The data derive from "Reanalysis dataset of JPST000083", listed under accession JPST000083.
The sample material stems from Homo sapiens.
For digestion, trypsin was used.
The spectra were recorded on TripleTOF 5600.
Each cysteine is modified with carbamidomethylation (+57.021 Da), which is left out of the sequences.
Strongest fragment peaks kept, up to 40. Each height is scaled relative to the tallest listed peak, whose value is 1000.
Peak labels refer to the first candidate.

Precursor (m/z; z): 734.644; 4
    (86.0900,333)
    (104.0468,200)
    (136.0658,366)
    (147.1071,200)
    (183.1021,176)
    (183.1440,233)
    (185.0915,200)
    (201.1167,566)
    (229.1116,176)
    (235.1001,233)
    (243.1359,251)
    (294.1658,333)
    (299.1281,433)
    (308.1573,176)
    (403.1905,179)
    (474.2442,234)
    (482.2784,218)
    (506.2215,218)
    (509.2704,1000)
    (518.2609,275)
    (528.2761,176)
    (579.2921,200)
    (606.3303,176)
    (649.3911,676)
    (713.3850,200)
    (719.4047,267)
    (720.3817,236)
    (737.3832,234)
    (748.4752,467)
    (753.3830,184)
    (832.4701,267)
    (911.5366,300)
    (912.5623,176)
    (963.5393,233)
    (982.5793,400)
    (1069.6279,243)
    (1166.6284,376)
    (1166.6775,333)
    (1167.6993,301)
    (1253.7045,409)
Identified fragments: y5 (649.3911) | y6 +V (748.4752) | y7 +Y (911.5366) | y8 +A (982.5793) | y10 +PS (1166.6284) | y11 +S (1253.7045) | b7 (737.3832) | b3-H2O (308.1573) | int. PSAYV (518.2609) | int. PLPSNP (606.3303)
Candidates, best first:
* EVPLPSNPILMAYGSISPSAYVLEIFK, possible, 60%
Measured neutral mass: 2934.547 Da